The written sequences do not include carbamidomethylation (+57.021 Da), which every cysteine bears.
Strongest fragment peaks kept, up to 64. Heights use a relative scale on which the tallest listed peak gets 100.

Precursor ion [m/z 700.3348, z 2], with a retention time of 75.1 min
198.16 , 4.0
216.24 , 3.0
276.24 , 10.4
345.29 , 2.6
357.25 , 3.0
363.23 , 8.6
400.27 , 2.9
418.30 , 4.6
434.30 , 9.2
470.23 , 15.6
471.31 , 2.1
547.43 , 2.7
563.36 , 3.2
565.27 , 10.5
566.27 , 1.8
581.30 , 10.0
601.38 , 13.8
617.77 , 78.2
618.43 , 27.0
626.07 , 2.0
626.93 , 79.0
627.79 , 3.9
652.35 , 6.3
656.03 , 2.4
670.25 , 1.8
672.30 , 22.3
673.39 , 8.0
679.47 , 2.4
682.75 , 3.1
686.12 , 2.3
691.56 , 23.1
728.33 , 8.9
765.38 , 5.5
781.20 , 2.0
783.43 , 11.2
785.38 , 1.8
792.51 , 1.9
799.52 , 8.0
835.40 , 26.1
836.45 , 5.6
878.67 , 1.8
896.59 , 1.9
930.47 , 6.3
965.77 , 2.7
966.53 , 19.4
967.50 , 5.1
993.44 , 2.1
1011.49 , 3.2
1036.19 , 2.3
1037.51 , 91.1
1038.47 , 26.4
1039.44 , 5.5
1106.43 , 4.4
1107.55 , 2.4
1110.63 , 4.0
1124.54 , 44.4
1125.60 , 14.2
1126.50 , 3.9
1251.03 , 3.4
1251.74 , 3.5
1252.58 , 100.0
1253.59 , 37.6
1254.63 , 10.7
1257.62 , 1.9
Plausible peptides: {"(+43.01)-VVDLMAYMASKE": "probable, 90%"}
PTMs: carbamylation on the N-terminus
Molecular formula: C60H98N14O20S2
Bonds covered: 10 of 11
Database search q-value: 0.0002
Measured neutral mass: 1398.655 Da
Order not shown by the fragments: V2-D3
Peaks accounted for:
198.16 , 4.0 "none"
216.24 , 3.0 "none"
276.24 , 10.4 "y(2)"
345.29 , 2.6 "y(3)-H2O"
357.25 , 3.0 "b(3)"
363.23 , 8.6 "y(3)"
400.27 , 2.9 "y(7)++"
418.30 , 4.6 "none"
434.30 , 9.2 "y(4)"
470.23 , 15.6 "b(4)"
471.31 , 2.1 "b(4) M+1"
547.43 , 2.7 "none"
563.36 , 3.2 "none"
565.27 , 10.5 "y(5)"
566.27 , 1.8 "y(5) M+1"
581.30 , 10.0 "none"
601.38 , 13.8 "b(5)"
617.77 , 78.2 "none"
618.43 , 27.0 "none"
626.07 , 2.0 "none"
626.93 , 79.0 "b(11)++"
627.79 , 3.9 "none"
652.35 , 6.3 "none"
656.03 , 2.4 "none"
670.25 , 1.8 "none"
672.30 , 22.3 "b(6)"
673.39 , 8.0 "b(6) M+1"
679.47 , 2.4 "none"
682.75 , 3.1 "none"
686.12 , 2.3 "none"
691.56 , 23.1 "parent-H2O++"
728.33 , 8.9 "y(6)"
765.38 , 5.5 "none"
781.20 , 2.0 "none"
783.43 , 11.2 "none"
785.38 , 1.8 "none"
792.51 , 1.9 "none"
799.52 , 8.0 "y(7)"
835.40 , 26.1 "b(7)"
836.45 , 5.6 "b(7) M+1"
878.67 , 1.8 "none"
896.59 , 1.9 "none"
930.47 , 6.3 "y(8)"
965.77 , 2.7 "none"
966.53 , 19.4 "b(8)"
967.50 , 5.1 "b(8) M+1"
993.44 , 2.1 "none"
1011.49 , 3.2 "none"
1036.19 , 2.3 "none"
1037.51 , 91.1 "b(9)"
1038.47 , 26.4 "b(9) M+1"
1039.44 , 5.5 "none"
1106.43 , 4.4 "b(10)-H2O"
1107.55 , 2.4 "none"
1110.63 , 4.0 "none"
1124.54 , 44.4 "b(10)"
1125.60 , 14.2 "b(10) M+1"
1126.50 , 3.9 "none"
1251.03 , 3.4 "none"
1251.74 , 3.5 "none"
1252.58 , 100.0 "b(11)"
1253.59 , 37.6 "b(11) M+1"
1254.63 , 10.7 "none"
1257.62 , 1.9 "y(11)"

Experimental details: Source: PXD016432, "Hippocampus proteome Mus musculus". The sample under study is from Mus musculus. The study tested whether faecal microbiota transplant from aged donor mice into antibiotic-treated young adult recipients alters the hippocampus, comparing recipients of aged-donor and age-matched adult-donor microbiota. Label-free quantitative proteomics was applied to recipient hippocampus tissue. The digestion used trypsin. Fragmentation by CID; spectra measured on Orbitrap Fusion ETD. Expect fragment mass errors of up to 0.5 m/z.